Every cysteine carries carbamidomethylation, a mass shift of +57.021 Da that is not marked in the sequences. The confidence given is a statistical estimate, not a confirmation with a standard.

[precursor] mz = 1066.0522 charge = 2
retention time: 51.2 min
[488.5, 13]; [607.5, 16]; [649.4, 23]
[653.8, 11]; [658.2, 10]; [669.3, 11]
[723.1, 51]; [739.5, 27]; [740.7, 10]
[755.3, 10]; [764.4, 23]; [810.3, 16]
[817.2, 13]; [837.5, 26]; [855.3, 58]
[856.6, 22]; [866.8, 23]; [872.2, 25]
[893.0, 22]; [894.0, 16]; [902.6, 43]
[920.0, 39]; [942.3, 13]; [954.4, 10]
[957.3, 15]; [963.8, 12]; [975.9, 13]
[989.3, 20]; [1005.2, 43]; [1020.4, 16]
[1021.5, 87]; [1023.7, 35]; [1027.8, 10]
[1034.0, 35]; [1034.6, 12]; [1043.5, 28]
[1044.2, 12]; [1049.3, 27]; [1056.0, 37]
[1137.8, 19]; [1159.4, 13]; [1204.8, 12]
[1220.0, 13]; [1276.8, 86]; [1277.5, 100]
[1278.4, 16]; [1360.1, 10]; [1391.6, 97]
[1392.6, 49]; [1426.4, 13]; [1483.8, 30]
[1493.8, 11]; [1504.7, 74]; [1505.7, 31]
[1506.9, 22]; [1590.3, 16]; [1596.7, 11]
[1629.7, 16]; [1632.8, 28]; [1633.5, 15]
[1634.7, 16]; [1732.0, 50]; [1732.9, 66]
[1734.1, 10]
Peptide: AAGTVVQLDPQESADFLLEK
Confidence: probable, 90%
Precursor error: +2.5 ppm
Matched intensity: 36%
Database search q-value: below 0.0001
Protein: Electron transfer flavoprotein small subunit (B2M23_01175, A0AAC9W1U6)
Position in protein: 234-253
Species: Eubacterium limosum
Stretches of unproven order: A1-V5, P10-A14, L17-K20
Assigned peaks: 649.4 (y5); 764.4 (y6); 837.5 (b9-H2O); 855.3 (b9); 1276.8 (y11); 1391.6 (y12); 1392.6 (y12 M+1); 1504.7 (y13); 1505.7 (y13 M+1); 1629.7 (b16); 1632.8 (y14); 1732.0 (y15); 1732.9 (y15 M+1)

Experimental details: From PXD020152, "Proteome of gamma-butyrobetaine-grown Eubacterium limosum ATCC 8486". Sample: Eubacterium limosum. Experimental condition: strain: ATCC 8486; genome: CP019962.1; material: cells; treatment: gamma-butyrobetaine as growth substrate; dose: 50 mM; medium: defined anaerobic low salt medium. Proteolysis was carried out with trypsin. Acquisition was done on Orbitrap Fusion. MS2 resolution: low (0.5 m/z tolerance).